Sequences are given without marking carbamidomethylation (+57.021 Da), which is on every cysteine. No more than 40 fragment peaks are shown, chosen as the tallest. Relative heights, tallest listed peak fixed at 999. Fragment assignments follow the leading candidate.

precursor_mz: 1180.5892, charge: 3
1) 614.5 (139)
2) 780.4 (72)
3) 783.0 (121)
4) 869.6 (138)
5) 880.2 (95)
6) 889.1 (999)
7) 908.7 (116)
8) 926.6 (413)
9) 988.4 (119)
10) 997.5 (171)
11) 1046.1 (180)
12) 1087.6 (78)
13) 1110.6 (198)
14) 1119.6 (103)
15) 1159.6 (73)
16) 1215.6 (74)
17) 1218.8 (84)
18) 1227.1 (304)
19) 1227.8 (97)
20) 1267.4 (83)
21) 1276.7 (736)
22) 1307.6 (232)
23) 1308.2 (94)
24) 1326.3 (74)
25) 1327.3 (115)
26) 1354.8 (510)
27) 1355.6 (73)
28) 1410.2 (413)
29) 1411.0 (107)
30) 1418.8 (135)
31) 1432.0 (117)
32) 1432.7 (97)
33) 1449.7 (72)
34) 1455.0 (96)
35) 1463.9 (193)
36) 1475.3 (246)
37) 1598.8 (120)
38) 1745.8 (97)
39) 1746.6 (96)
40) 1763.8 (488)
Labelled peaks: 614.5 -> y6 | 869.6 -> y9 | 926.6 -> y10 | 997.5 -> y11 | 1110.6 -> y12 | 783.0 -> y16^2 | 889.1 -> y18^2 | 1046.1 -> y22^2 | 1119.6 -> y23^2 | 1227.1 -> y25^2 | 1276.7 -> y26^2 | 1326.3 -> y27^2 | 1354.8 -> y28^2 | 1418.8 -> y29^2 | 1475.3 -> y30^2 | 1087.6 -> b10 | 1449.7 -> b13 | 1763.8 -> b17 | 1215.6 -> b23^2 | 1307.6 -> b25^2 | 1463.9 -> b29^2 | 880.2 -> y18-H2O^2 | 1432.7 -> b13-NH3 | 1745.8 -> b17-H2O | 1327.3 -> b26-H2O^2 | 1455.0 -> b29-H2O^2 | 988.4 -> b9 or b19^2 | 1746.6 -> b17-H2O iso1
ID: SLM(ox)DQLQGVVTNFGSGIPDFHAVLAGPGTPGN(deam)GLR
Confidence: 80%

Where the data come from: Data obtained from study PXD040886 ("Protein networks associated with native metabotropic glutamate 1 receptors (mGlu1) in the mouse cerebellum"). This sample is of Mus musculus origin. The protease used was trypsin. MS instrument: LTQ Orbitrap | fragmentation: CID. Fragments were measured at unit resolution, so match them within 0.5 m/z.